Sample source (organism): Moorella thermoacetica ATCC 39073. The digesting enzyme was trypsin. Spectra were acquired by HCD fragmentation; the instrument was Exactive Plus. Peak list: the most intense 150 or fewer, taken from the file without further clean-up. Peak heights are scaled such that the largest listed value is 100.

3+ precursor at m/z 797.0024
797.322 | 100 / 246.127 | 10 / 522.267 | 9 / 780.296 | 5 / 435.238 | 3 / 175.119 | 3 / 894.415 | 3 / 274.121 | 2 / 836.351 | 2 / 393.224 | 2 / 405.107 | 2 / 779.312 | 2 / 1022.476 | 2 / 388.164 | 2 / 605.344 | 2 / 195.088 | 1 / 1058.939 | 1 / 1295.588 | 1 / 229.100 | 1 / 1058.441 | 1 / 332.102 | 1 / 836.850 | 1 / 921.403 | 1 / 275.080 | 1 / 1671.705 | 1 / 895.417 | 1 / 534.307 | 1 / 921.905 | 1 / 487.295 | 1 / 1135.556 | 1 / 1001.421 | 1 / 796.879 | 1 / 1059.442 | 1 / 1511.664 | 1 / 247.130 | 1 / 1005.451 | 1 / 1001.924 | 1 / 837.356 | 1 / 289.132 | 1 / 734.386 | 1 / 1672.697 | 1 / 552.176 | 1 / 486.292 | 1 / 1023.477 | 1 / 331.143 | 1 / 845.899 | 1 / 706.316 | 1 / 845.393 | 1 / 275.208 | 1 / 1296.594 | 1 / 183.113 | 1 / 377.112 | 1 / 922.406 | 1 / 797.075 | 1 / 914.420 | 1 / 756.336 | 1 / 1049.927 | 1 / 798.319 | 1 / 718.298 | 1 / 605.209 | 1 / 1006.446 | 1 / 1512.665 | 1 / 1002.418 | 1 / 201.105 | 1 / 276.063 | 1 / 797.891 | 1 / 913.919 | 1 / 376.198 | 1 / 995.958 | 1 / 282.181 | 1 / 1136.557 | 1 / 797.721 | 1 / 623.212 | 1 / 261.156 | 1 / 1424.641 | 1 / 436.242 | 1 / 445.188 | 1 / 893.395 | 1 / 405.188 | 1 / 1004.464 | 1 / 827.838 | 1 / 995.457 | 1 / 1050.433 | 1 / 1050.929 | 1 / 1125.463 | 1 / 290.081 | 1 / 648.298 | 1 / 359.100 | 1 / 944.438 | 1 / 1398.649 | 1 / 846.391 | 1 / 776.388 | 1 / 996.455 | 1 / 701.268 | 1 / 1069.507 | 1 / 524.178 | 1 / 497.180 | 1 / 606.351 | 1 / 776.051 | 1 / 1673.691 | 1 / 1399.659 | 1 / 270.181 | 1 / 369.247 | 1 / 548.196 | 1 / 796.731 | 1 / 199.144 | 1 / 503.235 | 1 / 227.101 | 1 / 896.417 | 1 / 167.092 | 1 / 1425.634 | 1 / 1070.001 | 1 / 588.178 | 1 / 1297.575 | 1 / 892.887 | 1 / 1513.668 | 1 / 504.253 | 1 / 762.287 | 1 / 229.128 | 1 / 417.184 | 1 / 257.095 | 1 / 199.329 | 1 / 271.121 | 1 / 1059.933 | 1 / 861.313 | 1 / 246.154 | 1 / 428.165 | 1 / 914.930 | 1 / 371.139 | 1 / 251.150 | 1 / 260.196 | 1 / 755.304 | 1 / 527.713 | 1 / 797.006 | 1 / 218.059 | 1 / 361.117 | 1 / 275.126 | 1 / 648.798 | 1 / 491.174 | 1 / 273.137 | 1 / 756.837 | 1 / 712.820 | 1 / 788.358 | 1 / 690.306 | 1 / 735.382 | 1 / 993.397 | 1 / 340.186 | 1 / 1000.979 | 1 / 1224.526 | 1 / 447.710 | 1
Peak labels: C[Carbamidomethyl]G internal (218.059); a2 (246.127); a2 M+1 (247.130); b2 (274.121); NC[Carbamidomethyl] internal (275.080); b2 M+1 (275.126); y2 (275.208); C[Carbamidomethyl]K internal (289.132); EC[Carbamidomethyl] internal (290.081); C[Carbamidomethyl]GI internal (331.143); NC[Carbamidomethyl]G internal (332.102); C[Carbamidomethyl]SE-H2O internal (359.100); C[Carbamidomethyl]EA internal (361.117); b3-NH3 (371.139); C[Carbamidomethyl]SE internal (377.112); b3 (388.164); y3 (435.238); y3 M+1 (436.242); LNC[Carbamidomethyl]G internal (445.188); y7^2+ (447.710); C[Carbamidomethyl]GIC[Carbamidomethyl] internal (491.174); y4 (534.307); b4 (548.196); y5 (605.344); y5 M+1 (606.351); y10^2+ (648.298); y10^2+ M+1 (648.798); a6 (690.306); b6-NH3 (701.268); y11^2+ (712.820); b6 (718.298); y6 (734.386); y12^2+ (756.336); y12^2+ M+1 (756.837); prec^3+ (797.006); y13-NH3^2+ (827.838); y13^2+ (836.351); y13^2+ M+1 (836.850); y13^2+ M+2 (837.356); b7-NH3 (861.313); y14^2+ (892.887); y14^2+ M+1 (893.395); y7 (894.415); y7 M+1 (895.417); y7 M+2 (896.417); y15^2+ (921.403); y15^2+ M+1 (921.905); y15^2+ M+2 (922.406); y16^2+ (1001.421); y16^2+ M+1 (1001.924); y16^2+ M+2 (1002.418); y8-H2O (1004.464); y8-NH3 (1005.451); y8-NH3 M+1 (1006.446); y8 (1022.476); y8 M+1 (1023.477); y17-NH3^2+ (1049.927); y17-NH3^2+ M+1 (1050.433); y17-NH3^2+ M+2 (1050.929); y17^2+ (1058.441); y17^2+ M+1 (1058.939); y17^2+ M+2 (1059.442); y9 (1135.556); y9 M+1 (1136.557); y10 (1295.588); y10 M+1 (1296.594); y11 (1424.641); y11 M+1 (1425.634); y12 (1511.664); y12 M+1 (1512.665); y12 M+2 (1513.668); y13 (1671.705); y13 M+1 (1672.697); y13 M+2 (1673.691)
Candidate sequences:
1) C[Carbamidomethyl]LNC[Carbamidomethyl]GIC[Carbamidomethyl]SEC[Carbamidomethyl]LQC[Carbamidomethyl]EAVC[Carbamidomethyl]KK - 0.99
Mods: carbamidomethylation on C1, carbamidomethylation on C4, carbamidomethylation on C7, carbamidomethylation on C10, carbamidomethylation on C13 and carbamidomethylation on C17 | Mass error: +1.3 ppm | Cleavages seen: 16 of 18